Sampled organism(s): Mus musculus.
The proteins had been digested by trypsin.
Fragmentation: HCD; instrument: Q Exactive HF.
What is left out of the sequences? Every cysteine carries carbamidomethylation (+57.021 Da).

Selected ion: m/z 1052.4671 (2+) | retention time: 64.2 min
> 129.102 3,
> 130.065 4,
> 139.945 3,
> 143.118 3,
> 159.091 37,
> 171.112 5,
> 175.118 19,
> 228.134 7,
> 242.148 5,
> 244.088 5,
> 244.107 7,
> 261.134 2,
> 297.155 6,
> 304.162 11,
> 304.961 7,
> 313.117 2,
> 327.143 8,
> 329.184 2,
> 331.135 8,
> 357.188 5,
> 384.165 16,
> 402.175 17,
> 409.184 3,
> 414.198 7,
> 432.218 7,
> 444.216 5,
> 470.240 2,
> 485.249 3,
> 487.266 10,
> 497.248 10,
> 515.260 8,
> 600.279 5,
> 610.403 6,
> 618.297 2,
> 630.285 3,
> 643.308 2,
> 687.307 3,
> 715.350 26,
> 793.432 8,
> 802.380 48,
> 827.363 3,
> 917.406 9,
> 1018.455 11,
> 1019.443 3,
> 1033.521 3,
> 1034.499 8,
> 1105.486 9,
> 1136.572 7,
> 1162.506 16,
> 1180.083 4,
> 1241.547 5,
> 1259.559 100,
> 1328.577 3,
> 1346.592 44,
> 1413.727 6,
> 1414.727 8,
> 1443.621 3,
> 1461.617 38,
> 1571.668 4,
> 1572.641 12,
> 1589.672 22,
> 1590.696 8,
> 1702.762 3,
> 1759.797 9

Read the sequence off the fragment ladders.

A precursor at m/z 1052.4671 with charge 2+ means a neutral mass of 2102.920 Da.

Stepping through the y ions from the C-terminus, beginning from water plus a proton (19.018):
y1 175.118: +156.100 = R
y2 304.162: +129.044 = E
y3 432.218: +128.056 = Q
y4 618.297: +186.079 = W
y5 715.350: +97.053 = P
y6 802.380: +87.030 = S
y7 917.406: +115.026 = D
y8 1018.455: +101.049 = T
y9 1105.486: +87.031 = S
y10 1162.506: +57.020 = G
y11 1259.559: +97.053 = P
y12 1346.592: +87.033 = S
y13 1461.617: +115.025 = D
y14 1589.672: +128.055 = Q
y15 1702.762: +113.090 = L/I
Going from the last y ion to the whole peptide (MH+): 401.16 = an unresolved gap

b ions read from the N-terminal end; the starting point is a proton (1.007):
b? 402.175: +401.168 = an unresolved gap
b? 515.260: +113.085 = L/I

Partial sequence: <401.168>LQDSPGSTDSPWQER. Leu and Ile weigh the same, so both are written L.

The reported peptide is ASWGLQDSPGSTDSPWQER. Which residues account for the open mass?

Gap 401.168 -> ASWG (401.170)
Total: 2102.929 Da calculated, 2102.920 Da from the precursor.

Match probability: 0.99
Ions assigned: y11 at 1259.559, y6 at 802.380, y12 at 1346.592, y13 at 1461.617, imm W at 159.091, y5 at 715.350, y14 at 1589.672, y1 at 175.118, b4 at 402.175, b4-18 at 384.165, y10 at 1162.506, y14-17 at 1572.641, y2 at 304.162, y8 at 1018.455, a5 at 487.266, b5-18 at 497.248, y7 at 917.406, y9 at 1105.486, b3-18 at 327.143, b5 at 515.260, internal WG at 244.107, y3 at 432.218, internal GLQD at 414.198, internal LQ at 242.148, y11-18 at 1241.547, internal GL at 171.112, internal WGL at 357.188, y14-18 at 1571.668, y11^2 at 630.285, y12-18 at 1328.577, internal GL-28 at 143.118, internal WGLQ at 485.249, b8-18 at 827.363, y15 at 1702.762, y4 at 618.297